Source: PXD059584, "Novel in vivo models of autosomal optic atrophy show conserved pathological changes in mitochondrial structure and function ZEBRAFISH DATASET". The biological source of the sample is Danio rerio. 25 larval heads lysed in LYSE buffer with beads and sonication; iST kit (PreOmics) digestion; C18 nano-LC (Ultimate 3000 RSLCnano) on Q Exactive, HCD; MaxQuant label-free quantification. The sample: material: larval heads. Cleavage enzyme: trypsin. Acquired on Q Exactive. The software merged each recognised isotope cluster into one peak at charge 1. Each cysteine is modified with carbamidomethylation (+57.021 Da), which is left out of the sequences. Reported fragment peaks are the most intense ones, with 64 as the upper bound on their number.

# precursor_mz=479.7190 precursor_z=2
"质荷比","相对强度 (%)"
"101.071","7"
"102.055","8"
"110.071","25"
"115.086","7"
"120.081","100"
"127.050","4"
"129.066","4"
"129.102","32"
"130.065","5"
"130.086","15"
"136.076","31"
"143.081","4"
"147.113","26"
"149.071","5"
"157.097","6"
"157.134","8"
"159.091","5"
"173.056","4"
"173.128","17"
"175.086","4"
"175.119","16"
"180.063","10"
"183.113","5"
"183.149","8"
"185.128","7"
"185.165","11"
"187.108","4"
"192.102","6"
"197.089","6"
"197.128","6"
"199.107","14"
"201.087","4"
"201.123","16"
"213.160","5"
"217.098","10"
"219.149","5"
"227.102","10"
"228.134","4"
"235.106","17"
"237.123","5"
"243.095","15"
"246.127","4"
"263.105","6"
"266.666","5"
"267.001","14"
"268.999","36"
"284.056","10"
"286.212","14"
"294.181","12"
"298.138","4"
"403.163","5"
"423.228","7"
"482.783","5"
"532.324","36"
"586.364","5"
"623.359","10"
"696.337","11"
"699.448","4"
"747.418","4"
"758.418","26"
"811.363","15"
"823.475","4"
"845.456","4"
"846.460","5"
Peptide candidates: {"FDCLEFK": 0.99}
Modifications: only the fixed ones
Chemical formula: C44H63N9O13S
Mass error: -3.3 ppm
Share of listed intensity explained: 34%
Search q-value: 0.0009
Protein's organism: Danio rerio
Measured neutral mass: 957.423 Da
Residues whose order the peaks leave open: C3-L4
Assigned peaks:
mz,ion
147.11,y1
294.18,y2
423.23,y3
696.34,y5
811.36,y6
263.11,b2
129.10,y1-H2O
130.09,y1-NH3
235.11,a2
403.16,internal CLE
102.06,imm(E)
120.08,imm(F)